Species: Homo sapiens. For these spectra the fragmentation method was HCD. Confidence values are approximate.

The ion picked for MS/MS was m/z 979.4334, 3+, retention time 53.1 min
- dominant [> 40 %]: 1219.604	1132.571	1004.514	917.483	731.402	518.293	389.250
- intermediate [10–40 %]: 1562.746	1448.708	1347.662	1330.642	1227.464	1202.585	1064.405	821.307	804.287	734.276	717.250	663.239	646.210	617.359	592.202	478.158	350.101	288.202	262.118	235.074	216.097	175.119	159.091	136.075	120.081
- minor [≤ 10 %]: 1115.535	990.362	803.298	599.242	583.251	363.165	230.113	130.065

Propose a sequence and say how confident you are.
M[Oxidation]SDQNAASWGYFNTQSQSWNVETLR, almost certain

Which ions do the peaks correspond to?
120.081 imm F | 136.075 imm Y | 159.091 imm W | 175.119 y1 | 216.097 int NT | 230.113 int TQ | 235.074 b2 | 262.118 int FN | 288.202 y2 | 350.101 b3 | 363.165 int FNT | 389.250 y3 | 478.158 b4 | 518.293 y4 | 592.202 b5 | 599.242 b6-CH4SO | 617.359 y5 | 646.210 b6-NH3 | 663.239 b6 | 717.250 b7-NH3 | 731.402 y6 | 734.276 b7 | 803.298 b8-H2O | 804.287 b8-NH3 | 821.307 b8 | 917.483 y7 | 990.362 b9-NH3 | 1004.514 y8 | 1064.405 b10 | 1132.571 y9 | 1202.585 y10-NH3 | 1219.604 y10 | 1227.464 b11 | 1330.642 y11-NH3 | 1347.662 y11 | 1448.708 y12 | 1562.746 y13